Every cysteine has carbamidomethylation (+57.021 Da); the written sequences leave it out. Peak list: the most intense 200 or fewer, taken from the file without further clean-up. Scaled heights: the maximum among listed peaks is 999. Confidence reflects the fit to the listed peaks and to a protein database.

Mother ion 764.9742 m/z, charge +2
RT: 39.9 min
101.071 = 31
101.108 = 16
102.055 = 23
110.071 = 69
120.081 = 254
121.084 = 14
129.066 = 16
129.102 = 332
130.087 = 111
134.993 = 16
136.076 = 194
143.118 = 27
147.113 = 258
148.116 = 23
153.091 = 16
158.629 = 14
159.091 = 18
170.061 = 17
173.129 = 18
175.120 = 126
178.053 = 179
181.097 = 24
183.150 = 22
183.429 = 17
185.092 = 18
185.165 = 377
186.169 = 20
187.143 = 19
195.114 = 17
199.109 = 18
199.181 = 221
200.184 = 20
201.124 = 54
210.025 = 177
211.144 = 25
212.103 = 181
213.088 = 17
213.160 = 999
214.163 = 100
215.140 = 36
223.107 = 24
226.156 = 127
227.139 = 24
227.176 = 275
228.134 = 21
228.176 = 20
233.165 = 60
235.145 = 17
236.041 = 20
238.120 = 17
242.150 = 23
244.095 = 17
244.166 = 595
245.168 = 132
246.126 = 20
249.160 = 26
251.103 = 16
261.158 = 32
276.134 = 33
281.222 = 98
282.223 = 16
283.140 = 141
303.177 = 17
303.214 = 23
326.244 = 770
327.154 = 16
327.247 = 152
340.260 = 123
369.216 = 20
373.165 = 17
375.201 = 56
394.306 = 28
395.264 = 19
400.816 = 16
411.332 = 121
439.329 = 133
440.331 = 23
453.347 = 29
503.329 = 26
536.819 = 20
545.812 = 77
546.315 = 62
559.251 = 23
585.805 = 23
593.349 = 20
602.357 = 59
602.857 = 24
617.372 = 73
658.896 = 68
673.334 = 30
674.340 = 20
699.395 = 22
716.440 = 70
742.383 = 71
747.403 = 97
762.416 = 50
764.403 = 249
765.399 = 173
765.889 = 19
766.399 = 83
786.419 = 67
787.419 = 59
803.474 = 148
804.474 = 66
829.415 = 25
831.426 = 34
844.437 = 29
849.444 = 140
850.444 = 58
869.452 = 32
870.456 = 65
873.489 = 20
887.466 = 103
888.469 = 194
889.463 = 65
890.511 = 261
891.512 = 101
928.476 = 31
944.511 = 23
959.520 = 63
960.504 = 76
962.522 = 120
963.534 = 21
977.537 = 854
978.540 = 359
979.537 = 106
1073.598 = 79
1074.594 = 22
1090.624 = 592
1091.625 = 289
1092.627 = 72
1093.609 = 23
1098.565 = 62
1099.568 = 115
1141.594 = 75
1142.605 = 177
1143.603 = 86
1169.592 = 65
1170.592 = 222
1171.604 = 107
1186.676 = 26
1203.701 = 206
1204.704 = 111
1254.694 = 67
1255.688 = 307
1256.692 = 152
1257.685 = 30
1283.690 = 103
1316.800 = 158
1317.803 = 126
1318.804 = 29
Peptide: LVLLLSSSVNSLRK
Match confidence: 0.99
Mods: none | Intensity explained: 55% | Source protein: Dynein axonemal heavy chain 8 (DNAH8, Q96JB1) | Position in protein: 985-998 | Species: Homo sapiens | Neutral mass: 1527.934 Da | Order not shown by the fragments: L1-V2, S11-L12
Annotated peaks:
  101.108 imm K
  129.102 y1-H2O
  130.087 y1-NH3
  147.113 y1
  148.116 y1 13C
  173.129 int LS-CO
  185.165 a2
  186.169 a2 13C
  199.181 int LL-CO
  200.184 int LL-CO 13C
  201.124 int LS
  213.160 b2
  214.163 b2 13C
  227.176 int LL
  303.214 y2
  326.244 b3
  327.247 b3 13C
  340.260 int LLL
  411.332 a4
  439.329 b4
  440.331 b4 13C
  503.329 y4
  545.812 y10++
  546.315 y10++ 13C
  593.349 y11-H2O++
  602.357 y11++
  602.857 y11++ 13C
  617.372 y5
  658.896 y12++
  716.440 y6
  803.474 y7
  804.474 y7 13C
  890.511 y8
  891.512 y8 13C
  959.520 y9-H2O
  960.504 y9-NH3
  977.537 y9
  978.540 y9 13C
  979.537 y9 13C2
  1073.598 y10-NH3
  1074.594 y10-NH3 13C
  1090.624 y10
  1091.625 y10 13C
  1092.627 y10 13C2
  1186.676 y11-NH3
  1203.701 y11
  1204.704 y11 13C
  1316.800 y12
  1317.803 y12 13C
  1318.804 y12 13C2

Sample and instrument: Species of origin: Homo sapiens. The sample: material: ejaculated spermatozoa. The enzyme used for digestion was trypsin. Note that fragmentation was by HCD.